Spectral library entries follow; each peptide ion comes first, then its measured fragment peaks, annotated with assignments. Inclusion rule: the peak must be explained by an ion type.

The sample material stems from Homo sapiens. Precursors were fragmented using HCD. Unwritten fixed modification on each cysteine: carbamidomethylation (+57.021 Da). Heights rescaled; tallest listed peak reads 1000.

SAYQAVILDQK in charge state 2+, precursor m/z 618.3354
mz[101.071] = 58 (imm(Q))
mz[129.103] = 216 (y1-H2O)
mz[130.086] = 129 (y1-NH3)
mz[131.082] = 174 (a2)
mz[136.076] = 1000 (imm(Y))
mz[143.118] = 46 (internal AV-CO)
mz[147.113] = 227 (y1)
mz[159.077] = 198 (b2)
mz[171.113] = 48 (internal AV)
mz[185.165] = 151 (internal VI-CO)
mz[213.159] = 115 (internal VI)
mz[257.161] = 95 (y2-H2O)
mz[258.145] = 177 (y2-NH3)
mz[275.171] = 281 (y2)
mz[284.197] = 48 (internal AVI)
mz[292.129] = 319 (internal YQ)
mz[322.140] = 97 (b3)
mz[363.165] = 95 (internal AYQ)
mz[390.198] = 176 (y3)
mz[448.763] = 88 (y8-H2O^2)
mz[503.218] = 35 (b5-H2O)
mz[503.286] = 229 (y4)
mz[521.234] = 48 (b5)
mz[616.370] = 272 (y5)
mz[715.440] = 207 (y6)
mz[786.473] = 626 (y7)
mz[897.508] = 178 (y8-NH3)
mz[914.523] = 160 (y8)
mz[1077.577] = 98 (y9)
Assignment confidence: 99%